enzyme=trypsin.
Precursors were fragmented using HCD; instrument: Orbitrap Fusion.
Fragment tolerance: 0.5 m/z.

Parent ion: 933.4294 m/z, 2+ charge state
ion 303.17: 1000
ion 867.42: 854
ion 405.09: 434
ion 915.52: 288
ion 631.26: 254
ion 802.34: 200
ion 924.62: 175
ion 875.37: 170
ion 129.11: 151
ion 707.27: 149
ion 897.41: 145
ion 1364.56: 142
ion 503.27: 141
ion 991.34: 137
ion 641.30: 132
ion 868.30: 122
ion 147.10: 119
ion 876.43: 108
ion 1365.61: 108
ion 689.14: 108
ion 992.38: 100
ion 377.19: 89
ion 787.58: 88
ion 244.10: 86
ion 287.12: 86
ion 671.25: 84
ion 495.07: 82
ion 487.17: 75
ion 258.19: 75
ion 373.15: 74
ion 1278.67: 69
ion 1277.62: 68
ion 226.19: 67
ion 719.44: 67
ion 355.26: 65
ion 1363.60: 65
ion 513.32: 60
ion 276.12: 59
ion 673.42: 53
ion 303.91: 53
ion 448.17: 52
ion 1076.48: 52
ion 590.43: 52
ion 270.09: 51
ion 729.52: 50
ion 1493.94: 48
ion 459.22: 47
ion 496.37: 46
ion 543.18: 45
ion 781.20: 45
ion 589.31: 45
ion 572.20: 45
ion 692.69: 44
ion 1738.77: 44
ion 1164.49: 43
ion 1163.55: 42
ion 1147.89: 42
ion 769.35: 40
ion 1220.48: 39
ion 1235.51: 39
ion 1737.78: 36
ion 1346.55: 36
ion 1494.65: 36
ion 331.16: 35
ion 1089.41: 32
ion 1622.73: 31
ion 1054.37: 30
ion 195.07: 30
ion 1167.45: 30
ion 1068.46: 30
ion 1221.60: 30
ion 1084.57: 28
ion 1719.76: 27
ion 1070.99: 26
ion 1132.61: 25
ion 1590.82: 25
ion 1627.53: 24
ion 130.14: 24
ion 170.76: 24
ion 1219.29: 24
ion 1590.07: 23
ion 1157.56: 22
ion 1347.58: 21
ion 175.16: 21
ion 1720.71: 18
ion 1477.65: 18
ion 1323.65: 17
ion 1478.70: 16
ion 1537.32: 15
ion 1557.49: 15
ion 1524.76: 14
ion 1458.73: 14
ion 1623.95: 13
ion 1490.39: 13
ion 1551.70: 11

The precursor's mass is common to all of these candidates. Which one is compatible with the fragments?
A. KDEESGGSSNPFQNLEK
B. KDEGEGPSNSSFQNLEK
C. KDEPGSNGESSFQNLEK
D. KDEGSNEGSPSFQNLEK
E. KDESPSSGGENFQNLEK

Best fit: A

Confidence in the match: near certain
Explained peaks:
ion	m/z
y(1)-H2O	129.11
y(1)	147.10
b(2)-H2O	226.19
b(2)	244.10
y(2)-H2O	258.19
y(2)	276.12
b(3)	373.15
y(8)++	495.07
y(4)	503.27
b(5)-NH3	572.20
b(5)	589.31
y(5)	631.26
y(7)	875.37
y(7) isotope	876.43
prec-H2O++	924.62
b(10)	991.34
b(10) isotope	992.38
y(9)	1076.48
y(10)	1163.55
y(11)	1220.48
y(11) isotope	1221.60
b(12)	1235.51
y(12)	1277.62
y(12) isotope	1278.67
b(13)	1363.60
y(13)	1364.56
y(13) isotope	1365.61
b(14)	1477.65
b(14) isotope	1478.70
y(15)	1622.73
y(16)	1737.78
y(16) isotope	1738.77